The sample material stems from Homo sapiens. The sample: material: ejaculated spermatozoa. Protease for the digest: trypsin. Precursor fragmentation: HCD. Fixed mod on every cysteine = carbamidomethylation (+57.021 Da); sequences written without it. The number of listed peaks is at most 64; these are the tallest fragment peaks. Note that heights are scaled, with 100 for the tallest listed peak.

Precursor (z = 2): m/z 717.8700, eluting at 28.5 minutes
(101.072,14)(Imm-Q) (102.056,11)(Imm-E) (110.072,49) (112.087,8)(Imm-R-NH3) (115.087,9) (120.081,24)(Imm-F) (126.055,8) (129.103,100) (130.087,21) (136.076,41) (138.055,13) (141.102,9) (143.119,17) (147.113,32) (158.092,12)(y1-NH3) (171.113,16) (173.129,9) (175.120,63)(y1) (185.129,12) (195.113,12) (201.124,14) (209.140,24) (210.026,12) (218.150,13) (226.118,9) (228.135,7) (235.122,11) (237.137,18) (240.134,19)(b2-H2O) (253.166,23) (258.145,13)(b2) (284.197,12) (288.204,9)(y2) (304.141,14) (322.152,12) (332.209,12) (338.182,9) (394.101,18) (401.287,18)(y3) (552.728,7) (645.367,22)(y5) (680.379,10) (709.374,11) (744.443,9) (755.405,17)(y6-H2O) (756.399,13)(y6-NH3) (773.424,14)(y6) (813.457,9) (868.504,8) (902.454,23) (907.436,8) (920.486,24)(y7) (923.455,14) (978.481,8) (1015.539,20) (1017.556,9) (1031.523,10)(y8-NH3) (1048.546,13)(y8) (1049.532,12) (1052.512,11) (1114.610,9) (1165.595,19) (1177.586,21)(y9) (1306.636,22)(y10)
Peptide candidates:
#1 KEEQFQEDILR (probable)
Modified residues: none | Mass error: +7.2 ppm | Intensity explained: 32% | Bond coverage: 9 of 10 | Protein: Uncharacterized protein C6orf163 (C6orf163, Q5TEZ5) | Position in protein: 58-68 | Taxon: Homo sapiens | Neutral mass: 1433.725 Da | Order taken from the database: E7-D8